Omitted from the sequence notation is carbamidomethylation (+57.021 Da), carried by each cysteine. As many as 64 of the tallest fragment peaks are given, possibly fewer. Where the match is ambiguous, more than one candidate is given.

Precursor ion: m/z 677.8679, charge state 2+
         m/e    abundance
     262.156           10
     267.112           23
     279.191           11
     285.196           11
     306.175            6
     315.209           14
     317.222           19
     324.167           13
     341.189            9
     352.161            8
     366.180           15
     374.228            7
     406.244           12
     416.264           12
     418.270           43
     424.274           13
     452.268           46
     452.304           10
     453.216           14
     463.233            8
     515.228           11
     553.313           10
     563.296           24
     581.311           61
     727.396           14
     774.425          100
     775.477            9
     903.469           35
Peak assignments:
ion	m/z
y3+ +GLK	317.22
y4+ +T	418.27
y7+ +PMQ	774.43
y8+ +E	903.47
b3+ +KSV	315.21
b4+ +H	452.27
b5+ +E	581.31
b5-H2O+	563.30
a4+	424.27
a5+	553.31
int. HE	267.11
int. VHE	366.18
int. SVHE	453.22
int. VHEP	463.23
Best match: KSVHEPMQTGLK 0.90
Modified residues: none
Elemental formula: C58H99N17O18S
Theoretical neutral mass: 1353.7075 Da
Error: +10.2 ppm
Matched intensity: 75%
Bond coverage: 5 of 11
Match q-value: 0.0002
Residues the ladder does not order: K1-V3, P6-Q8, G10-K12

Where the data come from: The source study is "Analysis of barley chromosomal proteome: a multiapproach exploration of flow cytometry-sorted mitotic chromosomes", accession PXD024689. The sample material stems from Hordeum vulgare. Peptides were produced with trypsin as the protease. Data were collected on maXis.